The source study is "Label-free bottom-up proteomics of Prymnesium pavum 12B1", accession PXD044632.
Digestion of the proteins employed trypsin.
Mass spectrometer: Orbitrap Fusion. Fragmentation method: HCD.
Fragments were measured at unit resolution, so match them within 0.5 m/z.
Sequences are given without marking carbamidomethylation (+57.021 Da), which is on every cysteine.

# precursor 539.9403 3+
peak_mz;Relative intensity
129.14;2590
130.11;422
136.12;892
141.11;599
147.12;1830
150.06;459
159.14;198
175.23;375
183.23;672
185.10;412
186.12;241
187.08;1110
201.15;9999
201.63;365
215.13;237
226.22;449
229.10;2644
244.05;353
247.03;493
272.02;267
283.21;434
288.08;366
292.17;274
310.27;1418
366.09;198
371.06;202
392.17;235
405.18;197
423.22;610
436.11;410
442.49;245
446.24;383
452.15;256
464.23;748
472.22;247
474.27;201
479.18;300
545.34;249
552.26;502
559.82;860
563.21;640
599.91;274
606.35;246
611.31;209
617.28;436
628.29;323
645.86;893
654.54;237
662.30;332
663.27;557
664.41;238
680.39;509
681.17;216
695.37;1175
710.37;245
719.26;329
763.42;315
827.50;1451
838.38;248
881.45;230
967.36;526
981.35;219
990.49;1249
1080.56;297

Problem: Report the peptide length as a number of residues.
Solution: Residue count: 13.

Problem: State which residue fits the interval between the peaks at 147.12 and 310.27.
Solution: The interval measures 163.15 and matches tyrosine (Y), residue mass 163.06.

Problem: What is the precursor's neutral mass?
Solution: That works out to 1616.799 Da: (m/z − 1.00728) × 3.

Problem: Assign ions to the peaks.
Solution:
147.12	y(1)
310.27	y(2)
423.22	y(3)
552.26	y(4)
680.39	y(5)
827.50	y(6)
990.49	y(7)
559.82	y(8)²⁺
617.28	y(9)²⁺
695.37	y(11)²⁺
229.10	b(2)
628.29	b(6)
129.14	y(1)-H2O
292.17	y(2)-H2O
611.31	b(6)-NH3
201.15	a(2)
645.86	y(10)²⁺ or b(11)-H2O²⁺
136.12	Y immonium

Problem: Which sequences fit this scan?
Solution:
1. DLVGDKYFQELYK | 0.99

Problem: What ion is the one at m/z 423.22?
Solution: The peak at m/z 423.22 comes from y(3), that is, the last 3 residues (LYK), charge 1+.

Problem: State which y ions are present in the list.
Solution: y1, y2, y3, y4, y5, y6, y7, y8, y9 and y11.